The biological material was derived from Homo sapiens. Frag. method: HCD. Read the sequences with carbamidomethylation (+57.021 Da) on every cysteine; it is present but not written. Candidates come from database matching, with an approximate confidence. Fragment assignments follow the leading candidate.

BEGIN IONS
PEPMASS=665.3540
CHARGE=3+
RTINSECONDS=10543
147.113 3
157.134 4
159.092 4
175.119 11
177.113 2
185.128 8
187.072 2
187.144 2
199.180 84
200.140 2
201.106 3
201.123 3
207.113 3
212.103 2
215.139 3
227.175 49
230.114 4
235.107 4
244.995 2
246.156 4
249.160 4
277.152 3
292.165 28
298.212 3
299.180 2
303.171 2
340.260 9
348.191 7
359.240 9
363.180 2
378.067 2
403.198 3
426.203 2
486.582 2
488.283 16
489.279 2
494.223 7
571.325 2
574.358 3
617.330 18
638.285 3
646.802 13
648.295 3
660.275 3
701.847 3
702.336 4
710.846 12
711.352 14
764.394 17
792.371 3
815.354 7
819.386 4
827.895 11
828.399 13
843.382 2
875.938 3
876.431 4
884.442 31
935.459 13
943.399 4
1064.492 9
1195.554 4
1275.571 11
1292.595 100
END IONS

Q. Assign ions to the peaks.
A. 175.119: y1 +R, 246.156: y2 +A, 359.240: y3 +I, 488.283: y4 +E, 617.330: y5 +E, 764.394: y6 +F, 935.459: y8 +GN, 1064.492: y9 +E, 1292.595: y11 +PM, 646.802: y11²⁺, 710.846: y12²⁺ +K, 827.895: y14²⁺ +AY, 884.442: y15²⁺ +L, 227.175: b2 +LL, 340.260: b3 +L, 574.358: b5 +AY, 1275.571: y11-NH3, 638.285: y11-NH3²⁺, 701.847: y12-H2O²⁺, 702.336: y12-NH3²⁺, 819.386: y14-NH3²⁺, 199.180: a2, 157.134: internal LA-CO, 185.128: internal LA, 187.072: internal EG, 207.113: internal AY-CO, 235.107: internal AY, 292.165: internal YK, 298.212: internal LLA, 348.191: internal LAY, 711.352: y12²⁺ iso1, 828.399: y14²⁺ iso1

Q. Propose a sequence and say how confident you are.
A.
1. LLLAYKPMEGNFEEIAR [0.99]

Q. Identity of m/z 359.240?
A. What appears at m/z 359.240 is y3, namely the last 3 residues (IAR), charge 1+.

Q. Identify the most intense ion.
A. m/z 1292.595 is labelled y11, which refers to the last 11 residues (PMEGNFEEIAR), charge 1+.

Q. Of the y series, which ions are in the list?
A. y1, y2, y3, y4, y5, y6, y8, y9, y11, y12, y14 and y15.